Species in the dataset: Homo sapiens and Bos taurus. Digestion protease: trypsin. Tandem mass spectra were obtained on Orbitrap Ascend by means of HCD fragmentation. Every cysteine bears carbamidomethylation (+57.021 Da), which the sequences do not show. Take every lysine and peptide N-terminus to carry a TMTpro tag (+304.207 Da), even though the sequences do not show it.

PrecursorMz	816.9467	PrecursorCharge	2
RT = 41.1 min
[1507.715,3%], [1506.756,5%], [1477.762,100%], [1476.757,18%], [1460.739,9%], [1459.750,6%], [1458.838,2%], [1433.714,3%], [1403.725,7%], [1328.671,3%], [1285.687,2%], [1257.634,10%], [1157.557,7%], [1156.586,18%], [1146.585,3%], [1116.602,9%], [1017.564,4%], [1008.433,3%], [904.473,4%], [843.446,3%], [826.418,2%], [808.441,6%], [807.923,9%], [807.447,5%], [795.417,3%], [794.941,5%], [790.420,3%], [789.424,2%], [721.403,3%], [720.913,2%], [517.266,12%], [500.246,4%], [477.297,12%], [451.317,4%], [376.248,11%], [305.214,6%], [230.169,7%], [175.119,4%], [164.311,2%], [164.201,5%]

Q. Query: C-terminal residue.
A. Arginine [R].

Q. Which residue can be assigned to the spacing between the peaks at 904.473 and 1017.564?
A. The gap amounts to 113.091; the matching residue is leucine or isoleucine (L/I) at residue mass 113.084.

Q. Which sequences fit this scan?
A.
1) ATPSENLVPSSAR [0.90]

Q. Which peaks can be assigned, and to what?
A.
175.119: y1
517.266: y5
843.446: y8
1156.586: y11
1257.634: y12
376.248: b1
477.297: b2
790.420: b5
904.473: b6
1017.564: b7
1116.602: b8
500.246: y5-17
807.923: precursor-18^2
808.441: precursor-17^2
305.214: tag ion

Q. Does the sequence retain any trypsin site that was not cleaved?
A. None present.

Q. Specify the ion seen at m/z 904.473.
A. The annotation at m/z 904.473 is b6, which stands for the first 6 residues (ATPSEN), charge 1+.

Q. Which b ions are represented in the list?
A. b1, b2, b5, b6, b7 and b8.